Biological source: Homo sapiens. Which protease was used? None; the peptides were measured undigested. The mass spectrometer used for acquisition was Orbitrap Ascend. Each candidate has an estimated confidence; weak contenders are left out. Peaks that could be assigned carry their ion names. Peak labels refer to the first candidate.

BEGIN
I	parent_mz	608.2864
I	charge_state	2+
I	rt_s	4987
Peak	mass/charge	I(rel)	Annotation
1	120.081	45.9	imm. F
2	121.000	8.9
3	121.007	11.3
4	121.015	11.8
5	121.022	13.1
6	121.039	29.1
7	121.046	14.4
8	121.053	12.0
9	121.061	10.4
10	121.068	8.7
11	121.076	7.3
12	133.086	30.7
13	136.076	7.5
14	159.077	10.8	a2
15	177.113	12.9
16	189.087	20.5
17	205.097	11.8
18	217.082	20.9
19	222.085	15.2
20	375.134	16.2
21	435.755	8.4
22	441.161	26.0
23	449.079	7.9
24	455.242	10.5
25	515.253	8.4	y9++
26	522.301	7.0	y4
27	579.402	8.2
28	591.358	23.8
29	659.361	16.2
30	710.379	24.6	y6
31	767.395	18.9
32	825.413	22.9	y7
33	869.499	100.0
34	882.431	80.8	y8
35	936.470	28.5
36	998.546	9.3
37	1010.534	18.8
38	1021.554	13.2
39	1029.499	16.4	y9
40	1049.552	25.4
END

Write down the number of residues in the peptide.
Peptide length = 11 residues.

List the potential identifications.
DAFGDTSFLSR, very strong, 99%

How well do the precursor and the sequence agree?
A theoretical m/z of 608.2857 puts the error at +1.2 ppm.

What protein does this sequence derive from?
Cdc42 effector protein 5 (CDC42EP5, Q6NZY7), residues 41 to 51.

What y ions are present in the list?
y4, y6, y7, y8 and y9.

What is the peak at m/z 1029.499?
m/z 1029.499 is due to y9, that is, the last 9 residues (FGDTSFLSR), charge 1+.